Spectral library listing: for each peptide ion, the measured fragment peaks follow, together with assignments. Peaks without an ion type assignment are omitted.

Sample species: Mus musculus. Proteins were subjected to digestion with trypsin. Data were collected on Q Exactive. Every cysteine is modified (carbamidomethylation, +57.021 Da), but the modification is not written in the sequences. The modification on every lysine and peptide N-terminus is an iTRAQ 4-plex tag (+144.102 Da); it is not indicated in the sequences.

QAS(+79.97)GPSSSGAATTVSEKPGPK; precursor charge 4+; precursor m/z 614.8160
101.07;7 Imm-Q
129.07;8 internal GA
145.06;5 internal SG
145.11;17 cleaved tag
155.08;10 internal GP
157.10;8 internal PS-CO
185.09;14 internal PS
203.10;7 internal TT
216.10;8 internal SGA
273.17;10 b1
291.21;16 y1
344.21;6 b2
388.27;35 y2
402.25;9 internal EK
407.77;18 y5 2+
413.23;18 b3-H3PO4
445.29;18 y3
470.25;69 b4-H3PO4
472.30;6 y6 2+
489.28;10 internal SEK
515.81;35 y7 2+
542.34;100 y4
565.35;28 y8 2+
568.22;7 b4
588.35;6 internal VSEK
607.36;5 y9-NH3 2+
654.33;9 b6-H3PO4
666.39;21 y10 2+
692.91;5 y11-H2O 2+
701.91;12 y11 2+
702.41;13 y11 2+ iso1
734.30;10 b6-H2O
814.54;11 y5
956.46;8 b10-H3PO4
1030.61;17 y7
Estimated probability: 0.99